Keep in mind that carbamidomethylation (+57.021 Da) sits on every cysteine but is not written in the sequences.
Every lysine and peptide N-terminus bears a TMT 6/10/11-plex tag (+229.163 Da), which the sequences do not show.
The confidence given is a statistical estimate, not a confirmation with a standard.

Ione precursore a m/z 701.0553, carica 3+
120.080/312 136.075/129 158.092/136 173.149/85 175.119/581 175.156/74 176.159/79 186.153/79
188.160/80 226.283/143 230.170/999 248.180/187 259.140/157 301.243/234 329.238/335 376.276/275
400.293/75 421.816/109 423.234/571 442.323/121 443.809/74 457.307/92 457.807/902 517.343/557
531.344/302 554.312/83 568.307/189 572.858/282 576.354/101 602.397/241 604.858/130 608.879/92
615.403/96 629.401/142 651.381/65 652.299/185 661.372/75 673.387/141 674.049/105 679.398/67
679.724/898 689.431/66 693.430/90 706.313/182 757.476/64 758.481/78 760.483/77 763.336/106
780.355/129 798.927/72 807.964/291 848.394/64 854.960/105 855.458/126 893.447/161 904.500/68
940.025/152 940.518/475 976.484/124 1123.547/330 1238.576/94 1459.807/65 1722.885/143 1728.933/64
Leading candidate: VIKDFM[+15.9949]IQGGDFTR
Certainty: almost certain, 99%
Modifications: oxidation on M6; Molecular formula: C89[13C]8H155N21[15N]2O26S; Theoretical neutral mass: 2100.1443 Da; Precursor error: -0.1 ppm; Protein match: Peptidyl-prolyl cis-trans isomerase B (PPIB, P23284); Location: 96-109; Neutral mass: 2100.144 Da
Annotation: 120.08 is F immonium, 158.09 is y1-NH3+, 175.12 is y1+, 230.17 is tag ion, 259.14 is y2-NH3+, 301.24 is a1+, 329.24 is b1+, 400.29 is b3++, 423.23 is y3+, 442.32 is b2+, 457.81 is b4++, 531.34 is b5++, 604.86 is b6++, 652.30 is y6+, 679.72 is p-CH4SO+++, 763.34 is y7-NH3+, 780.36 is y7+, 893.45 is y8+, 904.50 is b12-H2O++, 976.48 is y9-CH4SO+, 1123.55 is y10-CH4SO+, 1238.58 is y11-CH4SO+

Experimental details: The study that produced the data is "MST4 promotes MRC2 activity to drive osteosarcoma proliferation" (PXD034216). Species sampled: Homo sapiens. Conditions of this sample: strain: SaOS-2; material: osteosarcoma cells; tmt mix: MST4 overexpression and empty vector control, three replicates each. Cleavage enzyme: trypsin. For these measurements the instrument was Orbitrap Fusion and fragmentation was done by HCD.